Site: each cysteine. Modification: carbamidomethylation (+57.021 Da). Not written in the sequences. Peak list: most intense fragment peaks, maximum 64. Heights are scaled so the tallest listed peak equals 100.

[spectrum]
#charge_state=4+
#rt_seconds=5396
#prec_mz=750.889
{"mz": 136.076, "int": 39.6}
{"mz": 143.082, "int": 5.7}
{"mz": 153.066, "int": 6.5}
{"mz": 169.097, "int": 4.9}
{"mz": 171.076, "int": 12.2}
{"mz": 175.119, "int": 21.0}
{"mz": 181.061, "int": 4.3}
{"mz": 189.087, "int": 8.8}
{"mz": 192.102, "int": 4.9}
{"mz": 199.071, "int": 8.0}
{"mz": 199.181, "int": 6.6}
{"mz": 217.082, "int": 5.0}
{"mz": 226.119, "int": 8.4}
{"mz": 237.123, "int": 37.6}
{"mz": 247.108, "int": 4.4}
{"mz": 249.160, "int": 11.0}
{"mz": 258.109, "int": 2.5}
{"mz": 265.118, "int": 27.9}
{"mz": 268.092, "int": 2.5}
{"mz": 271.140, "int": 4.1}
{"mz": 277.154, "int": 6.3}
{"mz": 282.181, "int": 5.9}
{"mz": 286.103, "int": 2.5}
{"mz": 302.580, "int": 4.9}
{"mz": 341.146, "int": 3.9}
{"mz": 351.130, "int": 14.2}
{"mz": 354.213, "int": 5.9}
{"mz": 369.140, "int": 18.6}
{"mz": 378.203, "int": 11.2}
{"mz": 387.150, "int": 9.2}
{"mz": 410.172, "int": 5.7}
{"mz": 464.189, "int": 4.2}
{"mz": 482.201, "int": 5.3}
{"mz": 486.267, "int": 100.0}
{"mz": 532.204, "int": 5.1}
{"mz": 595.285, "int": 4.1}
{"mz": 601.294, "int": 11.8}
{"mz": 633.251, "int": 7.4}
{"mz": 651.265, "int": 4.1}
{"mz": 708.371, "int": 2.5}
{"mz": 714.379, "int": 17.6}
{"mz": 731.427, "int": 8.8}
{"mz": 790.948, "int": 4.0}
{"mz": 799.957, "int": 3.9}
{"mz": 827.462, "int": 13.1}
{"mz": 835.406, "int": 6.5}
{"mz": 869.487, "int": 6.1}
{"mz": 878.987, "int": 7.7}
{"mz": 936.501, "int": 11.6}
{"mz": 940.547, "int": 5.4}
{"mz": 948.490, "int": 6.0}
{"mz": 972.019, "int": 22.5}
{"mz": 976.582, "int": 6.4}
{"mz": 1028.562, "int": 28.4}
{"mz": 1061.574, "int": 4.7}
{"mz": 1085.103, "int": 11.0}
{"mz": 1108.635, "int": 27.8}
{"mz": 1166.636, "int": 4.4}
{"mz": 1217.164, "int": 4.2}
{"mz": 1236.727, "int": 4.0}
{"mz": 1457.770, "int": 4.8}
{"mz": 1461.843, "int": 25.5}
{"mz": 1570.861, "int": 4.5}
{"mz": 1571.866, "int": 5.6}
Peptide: ESSTYTYLLADASHPQKPALLIDPVDR
Confidence: 99%
Chemical formula: C134H210N34O44
Share of listed intensity explained: 76%
Bonds covered: 18 of 26
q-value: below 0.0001
Order taken from the database: E1-S2, S3-Y5, A12-S13, P15-Q16, P18-A19, P24-D26
Interpreted peaks: 486.267 -> y4+, 136.076 -> Y immonium, 237.123 -> internal TY-CO, 1028.562 -> y19++, 265.118 -> internal TY, 1108.635 -> y10+, 1461.843 -> y13+, 972.019 -> y18++, 175.119 -> y1+, 714.379 -> y6+, 827.462 -> y7+, 601.294 -> y5+, 936.501 -> y17++, 378.203 -> internal TYL, 1085.103 -> y20++, 249.160 -> internal YL-CO, 387.150 -> b4-H2O+, 731.427 -> y13++, 189.087 -> a2+, 226.119 -> internal PQ, 199.071 -> b2-H2O+, 878.987 -> y16++, 277.154 -> internal YL, 282.181 -> internal PAL, 354.213 -> internal PQK, 940.547 -> y8+, 217.082 -> b2+, 169.097 -> internal PA, 247.108 -> internal TY-H2O, 1166.636 -> y21++, 1217.164 -> y22++, 651.265 -> b6-H2O+, 790.948 -> y14-H2O++, 1236.727 -> y11+, 799.957 -> y14++, 258.109 -> internal ADA, 286.103 -> b3-H2O+

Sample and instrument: Sample: Cajanus cajan. Conditions of this sample: material: leaf. Digest: trypsin. For these measurements the instrument was Q Exactive HF.